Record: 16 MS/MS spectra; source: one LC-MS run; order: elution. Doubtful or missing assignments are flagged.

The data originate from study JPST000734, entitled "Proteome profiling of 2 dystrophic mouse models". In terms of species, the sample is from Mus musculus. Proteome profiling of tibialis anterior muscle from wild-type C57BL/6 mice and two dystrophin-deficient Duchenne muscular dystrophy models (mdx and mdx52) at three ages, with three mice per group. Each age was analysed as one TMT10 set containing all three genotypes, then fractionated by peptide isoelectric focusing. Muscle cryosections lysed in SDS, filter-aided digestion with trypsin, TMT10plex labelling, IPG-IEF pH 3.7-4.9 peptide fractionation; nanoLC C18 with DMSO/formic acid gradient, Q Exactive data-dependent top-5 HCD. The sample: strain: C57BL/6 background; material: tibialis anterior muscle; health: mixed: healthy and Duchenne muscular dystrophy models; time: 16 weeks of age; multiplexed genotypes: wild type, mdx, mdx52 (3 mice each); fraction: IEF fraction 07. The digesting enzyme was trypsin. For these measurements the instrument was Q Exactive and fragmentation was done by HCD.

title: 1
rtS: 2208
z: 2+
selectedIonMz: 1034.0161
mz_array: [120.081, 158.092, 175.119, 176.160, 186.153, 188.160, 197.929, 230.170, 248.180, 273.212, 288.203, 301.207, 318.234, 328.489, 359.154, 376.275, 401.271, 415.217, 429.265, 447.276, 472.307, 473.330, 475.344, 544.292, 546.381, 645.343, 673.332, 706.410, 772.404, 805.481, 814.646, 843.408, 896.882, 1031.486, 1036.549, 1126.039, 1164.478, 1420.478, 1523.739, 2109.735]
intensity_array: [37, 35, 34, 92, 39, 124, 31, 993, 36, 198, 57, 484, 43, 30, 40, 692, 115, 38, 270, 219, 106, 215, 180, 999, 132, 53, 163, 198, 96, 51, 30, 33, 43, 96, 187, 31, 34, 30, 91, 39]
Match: [+229.1629]-AQN[+0.9840]EVGSDAC[+57.0215]VC[+57.0215]AVK[+229.1629] 0.99
Mods: a TMT 6/10/11-plex tag on the N-terminus, deamidation on N3, carbamidomethylation on C10, carbamidomethylation on C12 and a TMT 6/10/11-plex tag on K15
Elemental formula: C79[13C]8H145N21[15N]2O30S2
Bond coverage: 11 of 14
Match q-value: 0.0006
Order not shown by the fragments: G6-D8, A9-C10
Fragment ions:
* 230.170 = tag ion
* 273.212 = a1+
* 301.207 = b1+
* 359.154 = int(VGSD)
* 376.275 = y1+
* 401.271 = a2+
* 429.265 = b2+
* 475.344 = y2+
* 544.292 = b3+
* 546.381 = y3+
* 645.343 = a4+
* 673.332 = b4+
* 706.410 = y4+
* 772.404 = b5+
* 805.481 = y5+
* 1031.486 = b8+
* 1036.549 = y7+
* 1523.739 = y12+

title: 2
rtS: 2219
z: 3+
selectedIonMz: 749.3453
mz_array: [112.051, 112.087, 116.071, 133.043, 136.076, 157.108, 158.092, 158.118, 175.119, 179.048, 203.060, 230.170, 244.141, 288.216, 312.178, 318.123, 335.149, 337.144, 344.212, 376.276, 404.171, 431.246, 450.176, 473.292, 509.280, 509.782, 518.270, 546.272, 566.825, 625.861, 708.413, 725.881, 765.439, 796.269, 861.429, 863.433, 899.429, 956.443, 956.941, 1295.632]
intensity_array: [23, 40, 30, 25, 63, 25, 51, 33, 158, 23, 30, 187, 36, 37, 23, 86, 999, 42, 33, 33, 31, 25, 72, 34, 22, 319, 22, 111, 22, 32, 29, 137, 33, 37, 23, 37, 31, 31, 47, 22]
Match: [+229.1629]-NSDK[+229.1629]DIFGDAC[+57.0215]DN[+0.9840]C[+57.0215]R 0.99
Mods: a TMT 6/10/11-plex tag on the N-terminus, a TMT 6/10/11-plex tag on K4, carbamidomethylation on C11, deamidation on N13 and carbamidomethylation on C14
Elemental formula: C85[13C]8H146N24[15N]2O34S2
Bond coverage: 8 of 14
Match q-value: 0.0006
Order not shown by the fragments: K4-D5, I6-D9, A10-D12
Fragment ions:
* 112.087 = Imm-R-NH3
* 133.043 = Imm-C(cam)
* 157.108 = y1-H2O+
* 158.092 = y1-NH3+
* 175.119 = y1+
* 230.170 = tag ion
* 318.123 = y2-NH3+
* 335.149 = y2+
* 344.212 = b1+
* 431.246 = b2+
* 450.176 = y3+
* 473.292 = int(DK[+229.1629])
* 509.782 = b5++
* 546.272 = b3+
* 725.881 = b9++
* 796.269 = y6+
* 956.443 = b13++
* 956.941 = b13++ 13C

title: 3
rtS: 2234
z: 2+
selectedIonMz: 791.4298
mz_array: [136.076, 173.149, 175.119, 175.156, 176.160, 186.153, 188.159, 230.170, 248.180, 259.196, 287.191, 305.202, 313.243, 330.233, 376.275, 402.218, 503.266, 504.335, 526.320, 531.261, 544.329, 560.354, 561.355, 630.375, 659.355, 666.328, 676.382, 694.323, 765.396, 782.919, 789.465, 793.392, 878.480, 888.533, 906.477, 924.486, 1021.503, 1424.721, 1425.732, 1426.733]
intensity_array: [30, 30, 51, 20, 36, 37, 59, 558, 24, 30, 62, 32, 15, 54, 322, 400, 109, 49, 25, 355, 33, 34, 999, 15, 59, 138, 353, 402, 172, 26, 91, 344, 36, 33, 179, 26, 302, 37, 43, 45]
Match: [+229.1629]-GDEYVIN[+0.9840]GQK[+229.1629] 0.99
Mods: a TMT 6/10/11-plex tag on the N-terminus, deamidation on N7 and a TMT 6/10/11-plex tag on K10
Elemental formula: C64[13C]8H114N14[15N]2O23
Bond coverage: 9 of 9
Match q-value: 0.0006
Order not shown by the fragments: none
Fragment ions:
* 136.076 = Imm-Y
* 230.170 = tag ion
* 259.196 = a1+
* 287.191 = b1+
* 376.275 = y1+
* 402.218 = b2+
* 503.266 = a3+
* 504.335 = y2+
* 531.261 = b3+
* 544.329 = y3-NH3+
* 561.355 = y3+
* 659.355 = y4-NH3+
* 666.328 = a4+
* 676.382 = y4+
* 694.323 = b4+
* 765.396 = a5+
* 782.919 = precursor-NH3++
* 789.465 = y5+
* 793.392 = b5+
* 878.480 = a6+
* 888.533 = y6+
* 906.477 = b6+
* 1021.503 = b7+

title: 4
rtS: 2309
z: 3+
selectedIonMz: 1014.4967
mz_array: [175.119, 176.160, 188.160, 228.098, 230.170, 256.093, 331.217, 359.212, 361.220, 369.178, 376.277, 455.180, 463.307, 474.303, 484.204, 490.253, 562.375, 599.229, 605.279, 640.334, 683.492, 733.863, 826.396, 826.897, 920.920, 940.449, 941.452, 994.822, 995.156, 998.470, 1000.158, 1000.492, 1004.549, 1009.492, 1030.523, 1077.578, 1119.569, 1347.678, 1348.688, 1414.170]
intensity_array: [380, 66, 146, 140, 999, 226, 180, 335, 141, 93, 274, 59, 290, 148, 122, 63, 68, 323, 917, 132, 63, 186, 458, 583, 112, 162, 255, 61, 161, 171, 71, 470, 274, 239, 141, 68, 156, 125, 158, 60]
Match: [+229.1629]-EMDTSEK[+229.1629]GEADLDDQSSN[+0.9840]RLSVR 0.65; else [+229.1629]-EMDTSEK[+229.1629]GEADLDDQ[+0.9840]SSNRLSVR 0.25
Fragment ions (top candidate):
* 175.119 = y1+
* 230.170 = tag ion
* 331.217 = a1+
* 359.212 = b1+
* 361.220 = y3+
* 474.303 = y4+
* 490.253 = b2+
* 605.279 = b3+
* 640.334 = b7++
* 826.396 = b11++
* 826.897 = b11++ 13C
* 940.449 = b13++
* 1030.523 = y9-NH3+

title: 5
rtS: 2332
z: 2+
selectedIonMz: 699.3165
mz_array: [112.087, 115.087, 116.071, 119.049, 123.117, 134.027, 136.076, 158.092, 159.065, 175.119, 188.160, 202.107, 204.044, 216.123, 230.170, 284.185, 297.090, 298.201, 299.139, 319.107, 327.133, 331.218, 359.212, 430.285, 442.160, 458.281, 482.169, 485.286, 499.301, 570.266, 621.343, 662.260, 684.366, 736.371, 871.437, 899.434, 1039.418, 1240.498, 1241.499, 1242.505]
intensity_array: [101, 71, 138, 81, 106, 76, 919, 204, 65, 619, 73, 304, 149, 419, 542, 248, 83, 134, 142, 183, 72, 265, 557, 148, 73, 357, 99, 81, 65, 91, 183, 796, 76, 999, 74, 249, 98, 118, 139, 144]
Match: not identified

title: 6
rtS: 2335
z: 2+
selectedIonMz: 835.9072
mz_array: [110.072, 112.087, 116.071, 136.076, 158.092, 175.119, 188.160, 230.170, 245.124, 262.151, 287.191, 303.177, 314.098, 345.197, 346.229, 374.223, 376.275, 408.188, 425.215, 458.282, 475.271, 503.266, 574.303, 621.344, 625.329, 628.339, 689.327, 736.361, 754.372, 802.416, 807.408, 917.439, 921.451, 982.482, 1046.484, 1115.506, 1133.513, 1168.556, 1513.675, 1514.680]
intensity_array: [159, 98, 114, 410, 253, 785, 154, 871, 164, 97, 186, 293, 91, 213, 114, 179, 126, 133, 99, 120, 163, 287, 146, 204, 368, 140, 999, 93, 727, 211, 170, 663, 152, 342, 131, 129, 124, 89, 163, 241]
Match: [+229.1629]-GSEADIDESLYSR 0.99
Mods: a TMT 6/10/11-plex tag on the N-terminus
Elemental formula: C67[13C]4H112N17[15N]O28
Bond coverage: 12 of 12
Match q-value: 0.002
Order not shown by the fragments: none
Fragment ions:
* 112.087 = Imm-R-NH3
* 136.076 = Imm-Y
* 158.092 = y1-NH3+
* 175.119 = y1+
* 230.170 = tag ion
* 245.124 = y2-NH3+
* 262.151 = y2+
* 287.191 = b1+
* 346.229 = a2+
* 374.223 = b2+
* 408.188 = y3-NH3+
* 425.215 = y3+
* 475.271 = a3+
* 503.266 = b3+
* 574.303 = b4+
* 625.329 = y5+
* 689.327 = b5+
* 736.361 = y6-H2O+
* 754.372 = y6+
* 802.416 = b6+
* 917.439 = b7+
* 982.482 = y8+
* 1046.484 = b8+
* 1115.506 = b9-H2O+
* 1133.513 = b9+
* 1168.556 = y10+

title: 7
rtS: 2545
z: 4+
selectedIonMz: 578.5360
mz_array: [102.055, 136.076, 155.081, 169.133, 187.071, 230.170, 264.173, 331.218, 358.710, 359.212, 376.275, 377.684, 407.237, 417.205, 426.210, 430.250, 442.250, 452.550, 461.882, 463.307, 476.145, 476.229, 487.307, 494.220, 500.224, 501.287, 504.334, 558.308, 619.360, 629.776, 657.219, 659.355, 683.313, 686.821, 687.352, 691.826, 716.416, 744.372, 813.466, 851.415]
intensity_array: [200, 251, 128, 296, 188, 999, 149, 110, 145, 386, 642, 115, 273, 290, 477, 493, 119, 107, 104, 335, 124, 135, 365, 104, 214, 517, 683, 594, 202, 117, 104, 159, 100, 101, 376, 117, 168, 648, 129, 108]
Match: [+229.1629]-EAAGEGPVLYEDPPDQK[+229.1629] + a potassium ion in place of a proton (+37.956 Da) (site open) 0.90
Fragment ions:
* 102.055 = Imm-E
* 136.076 = Imm-Y
* 155.081 = int(GP)
* 187.071 = int(GE)
* 230.170 = tag ion
* 331.218 = a1+
* 358.710 = y4++
* 359.212 = b1+
* 376.275 = y1+
* 407.237 = y5++
* 430.250 = b2+
* 487.307 = y2-NH3+
* 501.287 = b3+
* 504.334 = y2+
* 558.308 = b4+
* 619.360 = y3+
* 629.776 = y8++
* 659.355 = a5+
* 687.352 = b5+
* 716.416 = y4+
* 744.372 = b6+
* 813.466 = y5+

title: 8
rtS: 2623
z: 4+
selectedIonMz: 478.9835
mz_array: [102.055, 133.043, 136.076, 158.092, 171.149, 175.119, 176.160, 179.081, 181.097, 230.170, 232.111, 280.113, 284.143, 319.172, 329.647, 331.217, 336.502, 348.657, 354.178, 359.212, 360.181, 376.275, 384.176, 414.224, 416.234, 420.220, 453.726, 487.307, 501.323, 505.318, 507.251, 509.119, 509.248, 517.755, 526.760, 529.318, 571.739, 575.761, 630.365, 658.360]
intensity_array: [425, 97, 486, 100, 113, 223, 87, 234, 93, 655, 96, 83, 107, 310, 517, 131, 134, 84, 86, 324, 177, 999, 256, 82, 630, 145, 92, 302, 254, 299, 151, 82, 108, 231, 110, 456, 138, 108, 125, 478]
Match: [+229.1629]-EGLELPEDEEEK[+229.1629] plus a calcium ion in place of two protons (+37.947 Da), site not determined 0.90
Fragment ions:
* 102.055 = Imm-E
* 230.170 = tag ion
* 331.217 = a1+
* 359.212 = b1+
* 376.275 = y1+
* 416.234 = b2+
* 487.307 = y2-H2O+
* 501.323 = a3+
* 505.318 = y2+
* 509.119 = int(PEDE[+37.9469])
* 529.318 = b3+
* 571.739 = y7++
* 630.365 = a4+
* 658.360 = b4+

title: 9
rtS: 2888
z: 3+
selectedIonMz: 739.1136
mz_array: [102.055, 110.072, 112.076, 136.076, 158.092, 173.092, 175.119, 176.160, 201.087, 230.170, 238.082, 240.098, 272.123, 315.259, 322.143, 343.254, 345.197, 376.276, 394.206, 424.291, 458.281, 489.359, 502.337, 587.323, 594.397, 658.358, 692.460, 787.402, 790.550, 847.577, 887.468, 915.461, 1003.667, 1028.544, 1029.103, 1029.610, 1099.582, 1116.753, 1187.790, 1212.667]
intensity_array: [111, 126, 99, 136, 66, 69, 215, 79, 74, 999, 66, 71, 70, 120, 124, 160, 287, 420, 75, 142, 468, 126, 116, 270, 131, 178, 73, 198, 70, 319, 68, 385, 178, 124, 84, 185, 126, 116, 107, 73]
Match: [+229.1629]-LE[+14.0157]EAE[+14.0157]QAALRGGK[+229.1629]K[+229.1629] 0.30; else [+229.1629]-LEE[+14.0157]AE[+14.0157]QAALRGGK[+229.1629]K[+229.1629] 0.30; else [+229.1629]-LE[+14.0157]E[+14.0157]AEQAALRGGK[+229.1629]K[+229.1629] 0.30
Localization is not certain.
Fragment ions (top candidate):
* 102.055 = Imm-E
* 230.170 = tag ion
* 315.259 = a1+
* 343.254 = b1+
* 376.276 = y1+
* 424.291 = y4++
* 502.337 = y5++
* 594.397 = y7++
* 790.550 = y3+
* 847.577 = y4+
* 1003.667 = y5+
* 1028.544 = b7+
* 1099.582 = b8+
* 1116.753 = y6+
* 1187.790 = y7+
* 1212.667 = b9+

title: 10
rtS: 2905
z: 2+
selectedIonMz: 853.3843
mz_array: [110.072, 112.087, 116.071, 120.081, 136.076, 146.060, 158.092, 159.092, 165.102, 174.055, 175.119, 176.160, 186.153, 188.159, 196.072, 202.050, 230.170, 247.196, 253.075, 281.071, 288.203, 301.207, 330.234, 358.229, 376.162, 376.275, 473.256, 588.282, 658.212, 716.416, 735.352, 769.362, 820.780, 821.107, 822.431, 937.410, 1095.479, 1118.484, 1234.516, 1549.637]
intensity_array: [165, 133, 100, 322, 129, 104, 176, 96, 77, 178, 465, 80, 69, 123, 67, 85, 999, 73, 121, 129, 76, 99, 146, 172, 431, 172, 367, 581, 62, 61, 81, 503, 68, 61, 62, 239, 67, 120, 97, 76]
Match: [+229.1629]-QDDFSDTGAFW[+31.9898]R 0.90
Mods: a TMT 6/10/11-plex tag on the N-terminus and dioxidation on W11
Elemental formula: C72[13C]4H105N18[15N]O26
Bond coverage: 7 of 11
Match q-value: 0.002
Order not shown by the fragments: S5-D6, T7-G8, A9-W11
Fragment ions:
* 112.087 = Imm-R-NH3
* 120.081 = Imm-F
* 158.092 = y1-NH3+
* 159.092 = Imm-W
* 175.119 = y1+
* 230.170 = tag ion
* 330.234 = a1+
* 358.229 = b1+
* 376.162 = y2-NH3+
* 473.256 = b2+
* 588.282 = b3+
* 735.352 = b4+
* 769.362 = y6+
* 937.410 = b6+
* 1095.479 = b8+
* 1118.484 = y9+

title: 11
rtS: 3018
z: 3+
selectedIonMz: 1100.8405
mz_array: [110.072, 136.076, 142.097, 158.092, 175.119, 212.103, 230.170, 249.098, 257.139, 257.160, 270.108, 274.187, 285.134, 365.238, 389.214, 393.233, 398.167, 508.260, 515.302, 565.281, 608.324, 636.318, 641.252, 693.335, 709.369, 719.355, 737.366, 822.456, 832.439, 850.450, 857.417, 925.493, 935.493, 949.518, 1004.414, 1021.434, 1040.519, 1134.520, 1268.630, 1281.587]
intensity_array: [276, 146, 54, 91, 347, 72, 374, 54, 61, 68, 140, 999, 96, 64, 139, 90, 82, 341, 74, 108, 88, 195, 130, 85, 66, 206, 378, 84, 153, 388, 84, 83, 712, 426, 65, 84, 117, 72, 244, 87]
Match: [+229.1629]-YDGATIVPGDQGADYQ[+0.9840]HFIQQC[+57.0215]TDDVR picked at isotope +1 0.45; else [+229.1629]-YDGATIVPGDQ[+0.9840]GADYQHFIQQC[+57.0215]TDDVR picked at isotope +1 0.45
Fragment ions (top candidate):
* 110.072 = Imm-H
* 136.076 = Imm-Y
* 158.092 = y1-NH3+
* 175.119 = y1+
* 230.170 = tag ion
* 257.139 = int(HF-CO)
* 257.160 = y2-NH3+
* 270.108 = int(PGD)
* 274.187 = y2+
* 285.134 = int(HF)
* 365.238 = a1+
* 389.214 = y3+
* 393.233 = b1+
* 398.167 = int(PGDQ)
* 508.260 = b2+
* 565.281 = b3+
* 608.324 = a4+
* 636.318 = b4+
* 709.369 = a5+
* 719.355 = b5-H2O+
* 737.366 = b5+
* 822.456 = a6+
* 832.439 = b6-H2O+
* 850.450 = b6+
* 949.518 = b7+
* 1004.414 = y8-NH3+
* 1021.434 = y8+
* 1134.520 = y9+
* 1281.587 = y10+

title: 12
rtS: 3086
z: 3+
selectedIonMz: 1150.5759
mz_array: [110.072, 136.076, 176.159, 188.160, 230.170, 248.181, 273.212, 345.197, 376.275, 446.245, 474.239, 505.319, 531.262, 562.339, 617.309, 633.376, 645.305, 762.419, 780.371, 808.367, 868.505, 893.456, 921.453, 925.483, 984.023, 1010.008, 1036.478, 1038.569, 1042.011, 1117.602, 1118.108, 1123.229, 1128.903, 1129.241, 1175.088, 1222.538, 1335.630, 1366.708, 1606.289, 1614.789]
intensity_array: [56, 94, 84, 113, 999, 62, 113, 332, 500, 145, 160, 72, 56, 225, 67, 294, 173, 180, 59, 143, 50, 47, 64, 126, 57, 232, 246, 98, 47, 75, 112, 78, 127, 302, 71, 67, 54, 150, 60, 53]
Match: [+229.1629]-DEGNYLDDALM[+15.9949]K[+229.1629]QDAQELYEAGEK[+229.1629] picked at isotope +1 0.99
Mods: a TMT 6/10/11-plex tag on the N-terminus, oxidation on M11, a TMT 6/10/11-plex tag on K12 and a TMT 6/10/11-plex tag on K24
Elemental formula: C140[13C]12H237N32[15N]3O53S
Bond coverage: 18 of 23
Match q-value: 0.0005
Order not shown by the fragments: D8-A9, K12-D14, A15-E17
Fragment ions:
* 136.076 = Imm-Y
* 230.170 = tag ion
* 345.197 = b1+
* 376.275 = y1+
* 446.245 = a2+
* 474.239 = b2+
* 505.319 = y2+
* 531.262 = b3+
* 562.339 = y3+
* 617.309 = a4+
* 633.376 = y4+
* 645.305 = b4+
* 762.419 = y5+
* 780.371 = a5+
* 808.367 = b5+
* 893.456 = a6+
* 921.453 = b6+
* 925.483 = y6+
* 984.023 = y13++
* 1036.478 = b7+
* 1038.569 = y7+
* 1042.011 = b14++
* 1128.903 = precursor-CH4SO+++
* 1129.241 = precursor-CH4SO+++ 13C
* 1222.538 = b9+
* 1335.630 = b10+
* 1366.708 = y10+

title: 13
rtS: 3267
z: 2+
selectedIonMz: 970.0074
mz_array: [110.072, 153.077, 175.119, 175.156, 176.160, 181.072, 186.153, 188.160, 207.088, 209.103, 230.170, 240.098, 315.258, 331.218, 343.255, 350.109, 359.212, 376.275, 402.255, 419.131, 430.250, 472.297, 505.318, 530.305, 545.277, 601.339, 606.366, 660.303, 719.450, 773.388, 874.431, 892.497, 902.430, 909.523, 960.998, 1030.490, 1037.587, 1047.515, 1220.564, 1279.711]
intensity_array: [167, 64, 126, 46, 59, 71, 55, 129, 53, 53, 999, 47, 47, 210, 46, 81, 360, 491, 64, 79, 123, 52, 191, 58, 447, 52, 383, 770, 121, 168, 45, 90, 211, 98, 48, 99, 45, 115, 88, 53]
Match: [+229.1629]-EADDLEQW[+3.9949]ITEK[+229.1629] 0.90
Mods: a TMT 6/10/11-plex tag on the N-terminus, oxidation to kynurenine on W8 and a TMT 6/10/11-plex tag on K12
Elemental formula: C79[13C]8H137N17[15N]2O30
Bond coverage: 11 of 11
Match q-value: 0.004
Order not shown by the fragments: none
Fragment ions:
* 230.170 = tag ion
* 331.218 = a1+
* 359.212 = b1+
* 376.275 = y1+
* 402.255 = a2+
* 430.250 = b2+
* 505.318 = y2+
* 545.277 = b3+
* 606.366 = y3+
* 660.303 = b4+
* 719.450 = y4+
* 773.388 = b5+
* 874.431 = a6+
* 892.497 = y5-NH3+
* 902.430 = b6+
* 909.523 = y5+
* 960.998 = precursor-H2O++
* 1030.490 = b7+
* 1037.587 = y6+
* 1220.564 = b8+
* 1279.711 = y8+

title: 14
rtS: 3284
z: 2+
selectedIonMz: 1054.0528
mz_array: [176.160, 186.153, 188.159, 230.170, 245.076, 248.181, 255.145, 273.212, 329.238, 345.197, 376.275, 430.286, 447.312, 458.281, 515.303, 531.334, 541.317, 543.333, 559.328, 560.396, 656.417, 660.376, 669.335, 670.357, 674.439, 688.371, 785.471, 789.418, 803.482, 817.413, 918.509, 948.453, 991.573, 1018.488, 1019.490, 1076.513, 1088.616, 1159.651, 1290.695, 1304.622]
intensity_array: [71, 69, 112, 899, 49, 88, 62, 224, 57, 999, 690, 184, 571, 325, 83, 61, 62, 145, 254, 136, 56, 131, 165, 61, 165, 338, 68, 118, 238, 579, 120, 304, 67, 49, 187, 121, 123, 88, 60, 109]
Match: [+229.1629]-N[+0.9840]LTEEMAGLDENIAK[+229.1629] 0.99
Mods: a TMT 6/10/11-plex tag on the N-terminus, deamidation on N1 and a TMT 6/10/11-plex tag on K15
Elemental formula: C84[13C]8H153N19[15N]2O32S
Bond coverage: 14 of 14
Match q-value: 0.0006
Order not shown by the fragments: none
Fragment ions:
* 230.170 = tag ion
* 245.076 = int(DE)
* 345.197 = b1+
* 376.275 = y1+
* 430.286 = a2+
* 447.312 = y2+
* 458.281 = b2+
* 531.334 = a3+
* 541.317 = b3-H2O+
* 559.328 = b3+
* 560.396 = y3+
* 660.376 = a4+
* 670.357 = b4-H2O+
* 674.439 = y4+
* 688.371 = b4+
* 785.471 = y5-H2O+
* 789.418 = a5+
* 803.482 = y5+
* 817.413 = b5+
* 918.509 = y6+
* 948.453 = b6+
* 1019.490 = b7+
* 1076.513 = b8+
* 1088.616 = y8+
* 1159.651 = y9+
* 1290.695 = y10+
* 1304.622 = b10+

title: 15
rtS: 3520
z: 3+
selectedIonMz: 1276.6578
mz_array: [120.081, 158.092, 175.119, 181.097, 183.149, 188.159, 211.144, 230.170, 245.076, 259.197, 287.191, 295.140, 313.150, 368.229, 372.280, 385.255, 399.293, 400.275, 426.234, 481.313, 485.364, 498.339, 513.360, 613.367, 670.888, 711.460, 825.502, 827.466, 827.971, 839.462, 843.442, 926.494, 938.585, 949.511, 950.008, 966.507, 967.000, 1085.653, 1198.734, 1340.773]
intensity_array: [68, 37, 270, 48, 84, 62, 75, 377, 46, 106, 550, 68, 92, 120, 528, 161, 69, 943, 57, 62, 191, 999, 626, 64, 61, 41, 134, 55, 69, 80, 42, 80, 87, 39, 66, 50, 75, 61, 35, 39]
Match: [+229.1629]-GIIPTNLFLQDEDEDEDELAGK[+229.1629]SPEDLPLR picked at isotope +1 0.85; else none of these 0.15
Mods: a TMT 6/10/11-plex tag on the N-terminus and a TMT 6/10/11-plex tag on K22
Elemental formula: C162[13C]8H270N38[15N]2O59
Bond coverage: 17 of 29
Order not shown by the fragments: P4-T5, Q10-D15, E16-D17, E18-A20, G21-K22, P24-E25, P28-L29
Fragment ions:
* 120.081 = Imm-F
* 158.092 = y1-NH3+
* 175.119 = y1+
* 183.149 = int(IP-CO)
* 211.144 = int(IP)
* 230.170 = tag ion
* 245.076 = int(DE)
* 259.197 = a1+
* 287.191 = b1+
* 295.140 = int(PTN-H2O)
* 313.150 = int(PTN)
* 368.229 = y3-NH3+
* 372.280 = a2+
* 385.255 = y3+
* 400.275 = b2+
* 426.234 = int(IPTN)
* 481.313 = y4-NH3+
* 485.364 = a3+
* 498.339 = y4+
* 513.360 = b3+
* 613.367 = y5+
* 670.888 = y10++
* 711.460 = b5+
* 825.502 = b6+
* 827.466 = y13++
* 827.971 = y13++ 13C
* 839.462 = y7+
* 926.494 = y8+
* 938.585 = b7+
* 949.511 = y15++
* 950.008 = y15++ 13C
* 1085.653 = b8+
* 1198.734 = b9+
* 1340.773 = y10+

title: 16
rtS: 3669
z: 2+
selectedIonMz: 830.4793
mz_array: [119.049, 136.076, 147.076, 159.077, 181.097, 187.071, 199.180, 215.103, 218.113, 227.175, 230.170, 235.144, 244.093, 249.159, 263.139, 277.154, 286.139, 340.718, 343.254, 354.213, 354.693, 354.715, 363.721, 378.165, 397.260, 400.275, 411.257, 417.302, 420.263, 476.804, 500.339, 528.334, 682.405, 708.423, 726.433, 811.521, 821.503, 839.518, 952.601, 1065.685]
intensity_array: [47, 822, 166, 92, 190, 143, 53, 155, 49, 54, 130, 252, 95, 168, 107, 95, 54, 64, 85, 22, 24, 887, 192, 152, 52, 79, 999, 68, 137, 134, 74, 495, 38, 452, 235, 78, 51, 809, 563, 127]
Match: [+229.1629]-IGQPTLLLYVDAGA 0.99
Mods: a TMT 6/10/11-plex tag on the N-terminus
Elemental formula: C74[13C]4H127N16[15N]O22
Bond coverage: 9 of 13
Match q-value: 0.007
Order not shown by the fragments: P4-T5, Y9-D11, G13-A14
Fragment ions:
* 136.076 = Imm-Y
* 147.076 = y2+
* 159.077 = int(DA-CO)
* 187.071 = int(DA)
* 199.180 = int(LL-CO)
* 215.103 = int(VD)
* 218.113 = y3+
* 227.175 = int(LL)
* 230.170 = tag ion
* 235.144 = int(YV-CO)
* 244.093 = int(DAG)
* 249.159 = int(LY-CO)
* 263.139 = int(YV)
* 277.154 = int(LY)
* 286.139 = int(VDA)
* 343.254 = b1+
* 378.165 = int(YVD)
* 400.275 = b2+
* 500.339 = a3+
* 528.334 = b3+
* 708.423 = b5-H2O+
* 726.433 = b5+
* 811.521 = a6+
* 821.503 = b6-H2O+
* 839.518 = b6+
* 952.601 = b7+
* 1065.685 = b8+